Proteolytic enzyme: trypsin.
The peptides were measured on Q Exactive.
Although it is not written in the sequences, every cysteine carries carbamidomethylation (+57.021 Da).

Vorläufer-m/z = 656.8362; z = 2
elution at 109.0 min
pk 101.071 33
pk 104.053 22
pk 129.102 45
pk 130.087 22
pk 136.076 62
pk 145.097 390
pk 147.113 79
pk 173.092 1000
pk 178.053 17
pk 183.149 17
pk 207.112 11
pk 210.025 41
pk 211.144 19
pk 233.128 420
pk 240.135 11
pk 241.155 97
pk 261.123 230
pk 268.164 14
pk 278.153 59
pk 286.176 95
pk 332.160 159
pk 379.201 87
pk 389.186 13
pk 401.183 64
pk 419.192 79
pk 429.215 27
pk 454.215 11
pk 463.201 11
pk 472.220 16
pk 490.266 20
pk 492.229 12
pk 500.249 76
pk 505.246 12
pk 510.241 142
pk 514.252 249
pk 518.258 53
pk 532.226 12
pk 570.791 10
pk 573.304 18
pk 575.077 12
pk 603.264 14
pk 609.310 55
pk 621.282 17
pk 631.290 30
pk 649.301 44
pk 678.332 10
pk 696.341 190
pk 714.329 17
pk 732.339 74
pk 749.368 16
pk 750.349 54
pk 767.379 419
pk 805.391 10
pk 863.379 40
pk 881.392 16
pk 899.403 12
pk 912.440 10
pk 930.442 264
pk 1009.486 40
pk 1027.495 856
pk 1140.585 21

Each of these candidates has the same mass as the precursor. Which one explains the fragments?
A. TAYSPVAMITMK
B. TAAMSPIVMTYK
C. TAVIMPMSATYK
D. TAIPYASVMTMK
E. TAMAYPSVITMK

TAIPYASVMTMK, option D. In terms of matched b and y ions, the counts are 6 for A, 4 for B, 4 for C, 14 for D and 6 for E.

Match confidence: secure, 99%
Peak labels: 104.053: immonium M, 129.102: y1-H2O, 130.087: y1-NH3, 136.076: immonium Y, 145.097: a2, 147.113: y1, 173.092: b2, 183.149: int. IP-CO, 211.144: int. IP, 261.123: y2-NH3, 268.164: b3-H2O, 278.153: y2, 286.176: b3, 332.160: int. PYA, 379.201: y3, 389.186: int. ASVM, 419.192: int. PYAS, 463.201: int. VMTM, 492.229: y4-H2O, 505.246: y9-H2O^2, 510.241: y4, 514.252: y9^2, 518.258: int. PYASV, 570.791: y10^2, 609.310: y5, 649.301: int. PYASVM, 678.332: y6-H2O, 696.341: y6, 749.368: y7-H2O, 750.349: y7-NH3, 767.379: y7, 930.442: y8, 1009.486: y9-H2O, 1027.495: y9, 1140.585: y10